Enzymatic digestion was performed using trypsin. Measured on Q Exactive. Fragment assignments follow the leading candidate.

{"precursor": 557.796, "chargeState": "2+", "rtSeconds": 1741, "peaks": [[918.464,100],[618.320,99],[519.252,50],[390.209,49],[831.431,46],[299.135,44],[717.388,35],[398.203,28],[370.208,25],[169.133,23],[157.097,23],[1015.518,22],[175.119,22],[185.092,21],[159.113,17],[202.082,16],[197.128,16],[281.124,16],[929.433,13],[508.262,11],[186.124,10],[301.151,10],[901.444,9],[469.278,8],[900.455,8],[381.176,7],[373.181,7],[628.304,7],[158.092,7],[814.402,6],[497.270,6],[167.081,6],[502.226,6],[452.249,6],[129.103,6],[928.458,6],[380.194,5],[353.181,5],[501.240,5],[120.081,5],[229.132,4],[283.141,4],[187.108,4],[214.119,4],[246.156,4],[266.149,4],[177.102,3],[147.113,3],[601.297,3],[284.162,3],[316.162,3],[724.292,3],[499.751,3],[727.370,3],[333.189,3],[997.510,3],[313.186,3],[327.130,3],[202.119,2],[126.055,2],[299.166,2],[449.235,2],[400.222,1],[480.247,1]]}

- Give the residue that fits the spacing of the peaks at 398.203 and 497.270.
  Observed difference: 99.067. Matching residue: valine (V). Residue mass: 99.068.

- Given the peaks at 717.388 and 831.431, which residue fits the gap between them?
  gap=114.043; residue=asparagine (N); residue mass=114.043

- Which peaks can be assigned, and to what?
  175.119 = y1; 246.156 = y2; 333.189 = y3; 390.209 = y4; 519.252 = y5; 618.320 = y6; 717.388 = y7; 831.431 = y8; 918.464 = y9; 1015.518 = y10; 508.262 = y10 2+; 197.128 = b2; 284.162 = b3; 398.203 = b4; 497.270 = b5; 158.092 = y1-NH3; 229.132 = y2-NH3; 316.162 = y3-NH3; 373.181 = y4-NH3; 501.240 = y5-H2O; 502.226 = y5-NH3; 601.297 = y6-NH3; 301.151 = y6-NH3 2+; 814.402 = y8-NH3; 900.455 = y9-H2O; 901.444 = y9-NH3; 997.510 = y10-H2O; 499.751 = y10-NH3 2+; 266.149 = b3-H2O; 380.194 = b4-H2O; 381.176 = b4-NH3; 480.247 = b5-NH3; 169.133 = a2; 370.208 = a4; 469.278 = a5; 157.097 = internal PS-CO; 167.081 = internal PS-H2O; 185.092 = internal PS; 186.124 = internal NV-CO; 202.082 = internal SN; 214.119 = internal NV; 281.124 = internal PSN-H2O; 299.135 = internal PSN; 313.186 = internal NVV; 400.222 = internal SNVV

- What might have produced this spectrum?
  1) VPSNVVEGSAR	0.99

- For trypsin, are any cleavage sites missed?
  Missed cleavages: none.